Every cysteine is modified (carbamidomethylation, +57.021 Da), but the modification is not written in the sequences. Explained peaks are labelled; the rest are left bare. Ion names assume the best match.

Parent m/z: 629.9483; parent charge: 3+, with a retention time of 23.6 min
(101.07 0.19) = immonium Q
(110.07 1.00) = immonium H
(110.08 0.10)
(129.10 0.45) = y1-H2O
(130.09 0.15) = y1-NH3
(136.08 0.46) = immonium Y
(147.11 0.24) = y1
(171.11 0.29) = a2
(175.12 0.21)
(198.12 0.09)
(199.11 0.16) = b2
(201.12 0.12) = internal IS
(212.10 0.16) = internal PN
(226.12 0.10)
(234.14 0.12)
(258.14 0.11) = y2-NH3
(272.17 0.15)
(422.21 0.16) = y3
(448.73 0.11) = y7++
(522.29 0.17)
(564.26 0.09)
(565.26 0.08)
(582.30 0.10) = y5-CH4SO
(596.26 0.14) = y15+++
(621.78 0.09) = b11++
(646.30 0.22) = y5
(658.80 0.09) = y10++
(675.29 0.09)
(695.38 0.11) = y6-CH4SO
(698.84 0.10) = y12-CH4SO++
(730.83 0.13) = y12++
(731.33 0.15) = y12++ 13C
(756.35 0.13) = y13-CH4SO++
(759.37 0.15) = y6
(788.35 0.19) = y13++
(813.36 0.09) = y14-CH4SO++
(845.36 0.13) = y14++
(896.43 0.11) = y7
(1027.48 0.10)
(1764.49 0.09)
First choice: TPNDGSYEQHISHM(ox)QK - 0.99
Mass error: +0.7 ppm | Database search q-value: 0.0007 | Species: Homo sapiens | Residues the ladder does not order: G5-S6, Y7-Q9, S12-H13, M14-Q15

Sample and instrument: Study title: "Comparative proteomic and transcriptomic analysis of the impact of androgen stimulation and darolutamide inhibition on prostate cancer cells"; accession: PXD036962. The sample is from Homo sapiens. Androgen-sensitive VCaP prostate cancer cells were stimulated with the synthetic androgen R1881 and treated with the AR antagonist darolutamide, and profiled by label-free proteomics at two time points. The study compares protein responses with transcript responses to androgen stimulation and AR inhibition. VCaP cells lysed in 5% SDS, trypsin digestion (S-trap), high-pH reverse phase fractionation into 6 fractions, 2 h nanoLC-MS/MS on Q Exactive Plus, label-free quantification with MaxQuant. Conditions of this sample: strain: VCaP; material: prostate cancer cell line. The digesting enzyme was trypsin. Recorded with HCD fragmentation (instrument: Q Exactive Plus).